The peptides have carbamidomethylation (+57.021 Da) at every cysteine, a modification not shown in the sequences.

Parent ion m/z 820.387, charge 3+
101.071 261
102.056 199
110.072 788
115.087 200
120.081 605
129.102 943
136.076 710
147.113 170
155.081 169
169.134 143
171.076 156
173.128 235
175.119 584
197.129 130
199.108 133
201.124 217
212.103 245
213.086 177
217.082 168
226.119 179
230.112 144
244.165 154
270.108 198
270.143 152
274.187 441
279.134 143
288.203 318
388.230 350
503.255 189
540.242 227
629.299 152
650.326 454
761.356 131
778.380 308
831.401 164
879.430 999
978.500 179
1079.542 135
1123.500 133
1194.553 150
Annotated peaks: 101.071 -> immonium Q, 102.056 -> immonium E, 120.081 -> immonium F, 136.076 -> immonium Y, 155.081 -> int(GP), 173.128 -> int(TV-CO), 175.119 -> y1, 201.124 -> int(TV), 212.103 -> int(PN), 217.082 -> int(DT), 230.112 -> int(TQ), 274.187 -> y2, 388.230 -> y3, 503.255 -> y4, 540.242 -> b6, 650.326 -> y5, 761.356 -> y6-NH3, 778.380 -> y6, 831.401 -> b8, 879.430 -> y7, 978.500 -> y8, 1079.542 -> y9, 1123.500 -> b10, 1194.553 -> b11
Peptide candidates: {"DGGPNVKYYEAADTVTQFDNVR": 0.99}
Modifications: none
Explained intensity: 64%
Bonds covered: 13 of 21
Source protein: SWI/SNF complex subunit SMARCC2 (SMARCC2, Q8TAQ2)
Location: 7-28
Species: Homo sapiens
Neutral mass: 2458.139 Da
Order taken from the database: D1-V6, K7-Y8, Y9-E10, A12-D13

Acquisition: Taxon: Homo sapiens. Sample details: material: peripheral blood mononuclear cells; treatment: inflammatory stimulation plus dexamethasone; extract: nuclear proteins; method: Q Exactive LC-MS/MS. Peptides were produced with trypsin as the protease. The experiment used HCD for fragmentation.